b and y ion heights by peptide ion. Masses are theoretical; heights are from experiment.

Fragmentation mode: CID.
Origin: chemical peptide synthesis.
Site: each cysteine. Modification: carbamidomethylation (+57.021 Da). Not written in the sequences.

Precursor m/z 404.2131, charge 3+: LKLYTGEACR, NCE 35
168.078 : 3 = y2^2
175.119 : 53 = y1
203.597 : 40 = y3^2
242.186 : 47 = b2
268.118 : 12 = y4^2
296.629 : 100 = y5^2
310.194 : 44 = b5^2
335.150 : 70 = y2
338.705 : 38 = b6^2
347.153 : 60 = y6^2
355.270 : 9 = b3
406.187 : 10 = y3
428.685 : 20 = y7^2
438.745 : 23 = b8^2
485.227 : 85 = y8^2
518.334 : 32 = b4
535.229 : 73 = y4
549.274 : 70 = y9^2
592.251 : 72 = y5
619.381 : 45 = b5
676.403 : 22 = b6
693.298 : 21 = y6
805.445 : 16 = b7
856.362 : 1 = y7
876.483 : 1 = b8
969.446 : 1 = y8

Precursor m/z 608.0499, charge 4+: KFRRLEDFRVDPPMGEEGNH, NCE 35
196.796 : 1 = b4^3
228.596 : 1 = y4^2
234.490 : 1 = b5^3
270.120 : 1 = y2
276.171 : 1 = b2
277.505 : 1 = b6^3
294.690 : 1 = b4^2
315.847 : 1 = b7^3
327.141 : 1 = y3
351.232 : 1 = b5^2
364.870 : 1 = b8^3
387.148 : 1 = y7^2
415.753 : 1 = b6^2
416.904 : 1 = b9^3
432.272 : 1 = b3
435.674 : 1 = y8^2
446.535 : 1 = y12^3
456.184 : 1 = y4
473.267 : 3 = b7^2
484.201 : 1 = y9^2
488.269 : 100 = b11^3
520.620 : 1 = b12^3
576.914 : 1 = y15^3
585.226 : 1 = y5
588.373 : 1 = b4
591.248 : 1 = y11^2
596.651 : 1 = b14^3
614.609 : 1 = y16^3
615.658 : 1 = b15^3
624.852 : 1 = b9^2
642.248 : 1 = y6
658.672 : 1 = b16^3
666.643 : 1 = y17^3
669.299 : 1 = y12^2
674.386 : 1 = b10^2
701.457 : 1 = b5
701.686 : 1 = b17^3
718.676 : 1 = y18^3
720.693 : 1 = b18^3
731.899 : 5 = b11^2
742.833 : 1 = y13^2
758.708 : 4 = b19^3
767.699 : 1 = y19^3
773.288 : 1 = y7
780.426 : 1 = b12^2
800.346 : 1 = y14^2
828.952 : 1 = b13^2
830.500 : 1 = b6
864.868 : 1 = y15^2
870.341 : 1 = y8
894.472 : 1 = b14^2
921.410 : 1 = y16^2
945.526 : 1 = b7
967.394 : 16 = y9
987.504 : 1 = b16^2
999.460 : 1 = y17^2
1077.511 : 1 = y18^2
1080.536 : 1 = b18^2
1092.595 : 1 = b8
1137.558 : 1 = b19^2
1181.489 : 1 = y11
1248.696 : 1 = b9
1347.764 : 1 = b10
1462.791 : 1 = b11

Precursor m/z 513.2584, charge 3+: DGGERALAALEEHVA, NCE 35
173.056 : 1 = b2
189.123 : 2 = y2
228.116 : 1 = y4^2
230.077 : 1 = b3
258.114 : 2 = b5^2
292.637 : 3 = y5^2
293.633 : 1 = b6^2
326.182 : 5 = y3
349.179 : 31 = y6^2
350.175 : 14 = b7^2
359.120 : 2 = b4
384.698 : 22 = y7^2
385.693 : 29 = b8^2
420.217 : 17 = y8^2
421.212 : 84 = b9^2
455.225 : 47 = y4
476.759 : 7 = y9^2
477.754 : 98 = b10^2
542.275 : 45 = b11^2
584.267 : 100 = y5
586.258 : 8 = b6
590.328 : 6 = y11^2
606.796 : 8 = b12^2
654.849 : 7 = y12^2
675.326 : 16 = b13^2
683.360 : 11 = y13^2
697.352 : 43 = y6
699.342 : 14 = b7
711.870 : 2 = y14^2
724.860 : 83 = b14^2
768.389 : 20 = y7
770.379 : 19 = b8
839.426 : 12 = y8
841.416 : 43 = b9
952.510 : 1 = y9
954.500 : 3 = b10
1023.547 : 1 = y10

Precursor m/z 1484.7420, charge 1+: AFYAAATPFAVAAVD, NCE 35
453.213 : 1 = b4
524.250 : 1 = b5
595.287 : 2 = b6
692.361 : 1 = y7
696.335 : 4 = b7
789.414 : 21 = y8
793.388 : 1 = b8
890.462 : 6 = y9
940.456 : 3 = b9
961.499 : 3 = y10
1011.493 : 9 = b10
1032.536 : 3 = y11
1103.573 : 2 = y12
1110.562 : 33 = b11
1181.599 : 26 = b12
1252.636 : 42 = b13
1266.636 : 2 = y13
1351.704 : 100 = b14